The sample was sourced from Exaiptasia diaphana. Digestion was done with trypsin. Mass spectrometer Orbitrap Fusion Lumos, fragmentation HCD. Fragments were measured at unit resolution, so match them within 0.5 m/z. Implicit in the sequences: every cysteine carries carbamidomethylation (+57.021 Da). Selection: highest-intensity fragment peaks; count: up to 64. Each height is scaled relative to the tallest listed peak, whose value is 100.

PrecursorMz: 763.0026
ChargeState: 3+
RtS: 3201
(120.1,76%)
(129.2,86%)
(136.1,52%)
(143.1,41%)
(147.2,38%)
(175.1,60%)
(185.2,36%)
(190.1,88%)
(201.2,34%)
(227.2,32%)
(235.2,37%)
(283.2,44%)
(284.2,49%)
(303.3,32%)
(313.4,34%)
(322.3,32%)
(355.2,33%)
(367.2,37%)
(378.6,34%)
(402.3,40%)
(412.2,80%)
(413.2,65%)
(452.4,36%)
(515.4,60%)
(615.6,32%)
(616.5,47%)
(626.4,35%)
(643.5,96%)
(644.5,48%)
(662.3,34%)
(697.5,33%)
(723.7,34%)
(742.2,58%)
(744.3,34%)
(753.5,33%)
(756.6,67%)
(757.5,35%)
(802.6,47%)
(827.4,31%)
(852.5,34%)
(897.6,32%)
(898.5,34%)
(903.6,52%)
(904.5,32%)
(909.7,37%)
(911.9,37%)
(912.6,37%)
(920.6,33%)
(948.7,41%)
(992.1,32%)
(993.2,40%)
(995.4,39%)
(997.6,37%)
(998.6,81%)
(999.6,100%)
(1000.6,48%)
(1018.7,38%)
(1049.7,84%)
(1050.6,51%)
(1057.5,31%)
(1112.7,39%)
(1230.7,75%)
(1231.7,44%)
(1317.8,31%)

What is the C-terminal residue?
R, that is, arginine.

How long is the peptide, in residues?
Number of residues: 18.

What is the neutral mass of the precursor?
2285.986 Da, obtained as 3 × (m/z − 1.00728).

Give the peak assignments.
175.1 y1 +R | 303.3 y2 +K | 402.3 y3 +V | 515.4 y4 +L | 643.5 y5 +Q | 756.6 y6 +L | 903.6 y7 +F | 1018.7 y8 +D | 1230.7 y10 +PD | 1317.8 y11 +S | 723.7 y12²⁺ +K | 911.9 y15²⁺ +CGC | 992.1 y16²⁺ +C | 1049.7 y17²⁺ +D | 190.1 b1 +(ac)-M(ox) | 993.2 b16²⁺ | 120.1 immonium F | 644.5 y5 M+1 | 757.5 y6 M+1 | 904.5 y7 M+1 | 1231.7 y10 M+1

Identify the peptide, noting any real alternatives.
- (ac)-M(ox)DCCGCKSPDDFLQLVKR: almost certain, 99%

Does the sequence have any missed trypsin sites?
Number missed: 2, directly after K7 and K17.

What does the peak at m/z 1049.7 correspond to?
The ion observed at m/z 1049.7 is y17²⁺. It represents the last 17 residues (DCCGCKSPDDFLQLVKR), charge 2+.